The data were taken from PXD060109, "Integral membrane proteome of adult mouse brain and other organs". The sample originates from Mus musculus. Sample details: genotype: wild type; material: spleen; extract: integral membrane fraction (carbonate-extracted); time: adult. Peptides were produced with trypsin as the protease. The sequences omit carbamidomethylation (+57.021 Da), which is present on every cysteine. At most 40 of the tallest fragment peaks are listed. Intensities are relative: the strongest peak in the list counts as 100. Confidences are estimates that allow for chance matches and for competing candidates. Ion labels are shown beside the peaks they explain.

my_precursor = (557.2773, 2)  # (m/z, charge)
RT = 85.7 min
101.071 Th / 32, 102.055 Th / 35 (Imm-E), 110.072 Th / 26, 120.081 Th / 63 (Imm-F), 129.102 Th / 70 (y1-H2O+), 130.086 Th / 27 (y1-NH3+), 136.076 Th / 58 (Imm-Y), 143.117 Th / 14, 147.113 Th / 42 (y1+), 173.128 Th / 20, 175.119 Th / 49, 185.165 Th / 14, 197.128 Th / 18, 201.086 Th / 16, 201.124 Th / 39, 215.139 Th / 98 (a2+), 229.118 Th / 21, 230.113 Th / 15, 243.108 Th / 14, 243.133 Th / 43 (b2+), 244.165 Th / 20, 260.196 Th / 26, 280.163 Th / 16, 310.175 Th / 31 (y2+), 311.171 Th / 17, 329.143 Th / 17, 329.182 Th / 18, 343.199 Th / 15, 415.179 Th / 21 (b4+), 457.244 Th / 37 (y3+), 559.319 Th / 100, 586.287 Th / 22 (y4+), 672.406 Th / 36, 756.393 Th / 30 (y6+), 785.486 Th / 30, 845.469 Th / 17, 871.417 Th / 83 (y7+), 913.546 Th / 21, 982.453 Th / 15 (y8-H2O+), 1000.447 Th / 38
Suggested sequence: LEDGIEFYK
Est. probability: 0.99
Elemental formula: C52H76N10O17
Calculated monoisotopic mass: 1112.5390 Da
Precursor error: +0.9 ppm
Share of listed intensity explained: 51%
Bonds covered: 7 of 8
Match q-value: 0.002
Protein: Pleckstrin (Plek, Q9JHK5)
Location: 29-37
Precursor neutral mass: 1112.540 Da